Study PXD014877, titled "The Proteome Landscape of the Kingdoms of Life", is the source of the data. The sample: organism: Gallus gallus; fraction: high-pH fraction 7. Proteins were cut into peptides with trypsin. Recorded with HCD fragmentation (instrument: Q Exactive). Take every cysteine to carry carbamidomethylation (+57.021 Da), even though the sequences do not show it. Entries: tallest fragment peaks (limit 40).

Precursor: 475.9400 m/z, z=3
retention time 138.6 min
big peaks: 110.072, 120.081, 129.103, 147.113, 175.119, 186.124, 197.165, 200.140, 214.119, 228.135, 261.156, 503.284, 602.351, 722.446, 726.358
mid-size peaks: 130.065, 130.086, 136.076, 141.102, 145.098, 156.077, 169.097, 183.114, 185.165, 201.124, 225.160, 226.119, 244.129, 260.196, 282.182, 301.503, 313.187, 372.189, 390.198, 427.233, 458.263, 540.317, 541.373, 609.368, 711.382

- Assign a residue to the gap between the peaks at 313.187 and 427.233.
  A residue mass of 114.043, that of asparagine (N), matches the observed gap of 114.046.

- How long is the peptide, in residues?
  Its length is 13 residues.

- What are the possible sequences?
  {"NVVNLGNLVIENK": "99%"}

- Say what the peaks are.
  y(1)-18 129.103; y(1)-17 130.086; y(1) 147.113; a(2) 186.124; NL-28 internal 200.140; b(2) 214.119; NL internal 228.135; y(2)-17 244.129; y(2) 261.156; b(3) 313.187; y(3)-18 372.189; y(3) 390.198; b(4) 427.233; y(4) 503.284; b(5) 540.317; y(5) 602.351; b(7) 711.382

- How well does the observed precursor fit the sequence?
  The error is -0.4 ppm relative to the theoretical m/z of 475.9402.